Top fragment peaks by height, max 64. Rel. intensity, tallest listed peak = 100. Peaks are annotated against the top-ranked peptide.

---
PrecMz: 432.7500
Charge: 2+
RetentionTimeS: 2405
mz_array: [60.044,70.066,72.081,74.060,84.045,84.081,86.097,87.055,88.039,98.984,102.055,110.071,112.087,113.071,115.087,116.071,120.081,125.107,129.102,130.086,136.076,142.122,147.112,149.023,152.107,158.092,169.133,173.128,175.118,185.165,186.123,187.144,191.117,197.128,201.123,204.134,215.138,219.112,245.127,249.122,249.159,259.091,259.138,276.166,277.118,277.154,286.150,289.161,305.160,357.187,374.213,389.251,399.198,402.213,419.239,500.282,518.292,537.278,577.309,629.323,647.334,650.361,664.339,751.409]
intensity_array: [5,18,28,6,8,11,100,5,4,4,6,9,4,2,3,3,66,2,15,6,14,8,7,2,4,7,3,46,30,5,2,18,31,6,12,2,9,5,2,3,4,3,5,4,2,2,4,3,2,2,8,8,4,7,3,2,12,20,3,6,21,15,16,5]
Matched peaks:
175.118,y1
374.213,y3
537.278,y4
650.361,y5
751.409,y6
215.138,b2
158.092,y1-NH3
286.150,y2-NH3
357.187,y3-NH3
197.128,b2-H2O
187.144,a2
74.060,imm T
84.045,imm Q-NH3
86.097,imm L/I
112.087,imm R-NH3
136.076,imm Y
Peptide candidates: {"LTLYAQR": "very strong"}
Chemical formula: C39H65N11O11 | Theoretical neutral mass: 863.4865 Da | Error: -1.2 ppm | Backbone bonds with an ion: 5 of 6 | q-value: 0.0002 | Taxon: Schistosoma mansoni | Order not fixed by the main ion series: A5-Q6

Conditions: In terms of species, the sample is from Schistosoma mansoni. Experimental condition: material: male head; time: adult, 45 days after mouse infection; sex: male. Enzyme used for proteolysis: trypsin.